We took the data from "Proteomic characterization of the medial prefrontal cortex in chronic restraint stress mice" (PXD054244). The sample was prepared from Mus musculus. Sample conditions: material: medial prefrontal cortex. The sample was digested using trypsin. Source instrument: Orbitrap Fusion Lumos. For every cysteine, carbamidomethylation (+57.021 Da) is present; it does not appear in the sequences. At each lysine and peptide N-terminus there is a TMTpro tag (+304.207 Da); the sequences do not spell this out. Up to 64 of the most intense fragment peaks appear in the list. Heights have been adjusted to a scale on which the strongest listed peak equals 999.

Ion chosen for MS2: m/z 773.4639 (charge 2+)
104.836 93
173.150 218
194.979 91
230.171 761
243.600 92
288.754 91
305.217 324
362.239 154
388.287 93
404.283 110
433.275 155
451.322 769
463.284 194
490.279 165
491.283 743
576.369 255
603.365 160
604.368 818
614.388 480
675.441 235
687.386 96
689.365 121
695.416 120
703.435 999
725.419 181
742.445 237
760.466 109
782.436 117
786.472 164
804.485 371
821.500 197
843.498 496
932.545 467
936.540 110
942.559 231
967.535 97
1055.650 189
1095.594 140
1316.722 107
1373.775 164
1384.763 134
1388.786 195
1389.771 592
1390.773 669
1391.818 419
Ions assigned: 305.217 -> tag ion, 362.239 -> b1, 451.322 -> y1, 463.284 -> a2, 491.283 -> b2, 576.369 -> a3, 604.368 -> b3, 614.388 -> y2, 675.441 -> a4, 703.435 -> b4, 725.419 -> y3-NH3, 742.445 -> y3, 786.472 -> b5-H2O, 804.485 -> b5, 843.498 -> y4, 932.545 -> b6, 942.559 -> y5, 1055.650 -> y6
Candidate: GELVTQYK
Confidence: near certain
Molecular formula: C58[13C]14H118N12[15N]4O20
Mass error: +4.7 ppm
Explained intensity: 57%
Species: Mus musculus
Precursor neutral mass: 1544.913 Da
Order taken from the database: none